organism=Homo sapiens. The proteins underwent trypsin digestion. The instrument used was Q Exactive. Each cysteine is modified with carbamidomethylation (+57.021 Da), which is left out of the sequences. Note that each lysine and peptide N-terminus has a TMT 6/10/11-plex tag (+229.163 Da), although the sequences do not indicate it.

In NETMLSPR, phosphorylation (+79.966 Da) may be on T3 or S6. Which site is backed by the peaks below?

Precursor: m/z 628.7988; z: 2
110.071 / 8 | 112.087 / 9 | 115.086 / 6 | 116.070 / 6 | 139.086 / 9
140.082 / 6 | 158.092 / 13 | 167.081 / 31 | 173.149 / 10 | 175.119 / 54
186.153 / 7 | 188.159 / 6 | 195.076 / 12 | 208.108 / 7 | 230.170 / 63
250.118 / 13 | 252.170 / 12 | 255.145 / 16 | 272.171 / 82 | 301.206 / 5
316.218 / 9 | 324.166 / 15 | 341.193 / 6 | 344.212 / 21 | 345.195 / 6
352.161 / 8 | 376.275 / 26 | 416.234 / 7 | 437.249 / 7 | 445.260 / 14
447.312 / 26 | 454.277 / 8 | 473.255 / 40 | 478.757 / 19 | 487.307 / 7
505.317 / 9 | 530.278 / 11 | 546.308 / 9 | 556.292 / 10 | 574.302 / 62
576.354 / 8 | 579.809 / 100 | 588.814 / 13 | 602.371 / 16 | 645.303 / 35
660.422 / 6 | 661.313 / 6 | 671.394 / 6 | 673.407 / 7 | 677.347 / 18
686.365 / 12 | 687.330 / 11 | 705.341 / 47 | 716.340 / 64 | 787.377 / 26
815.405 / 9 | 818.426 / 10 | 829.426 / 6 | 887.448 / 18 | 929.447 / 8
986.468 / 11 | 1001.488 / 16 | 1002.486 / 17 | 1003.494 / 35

b3 at 574.302, b4 at 705.341 and b5 at 818.426 can be matched with the modification on S6, but not with it on T3. S6 bears the modification, and the peptide is NETMLS(+79.97)PR.

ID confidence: secure
Peak labels:
112.09 → imm(R-NH3)
158.09 → y1-NH3
175.12 → y1
230.17 → tag ion
255.15 → y2-NH3
272.17 → y2
316.22 → a1
341.19 → y3-H3PO4
344.21 → b1
445.26 → a2
454.28 → y4-H3PO4
473.26 → b2
546.31 → a3
556.29 → b3-H2O
574.30 → b3
579.81 → parent-H3PO4++
677.35 → a4
686.37 → y6-H3PO4
687.33 → b4-H2O
705.34 → b4
815.41 → y7-H3PO4
818.43 → b5
887.45 → b6-H3PO4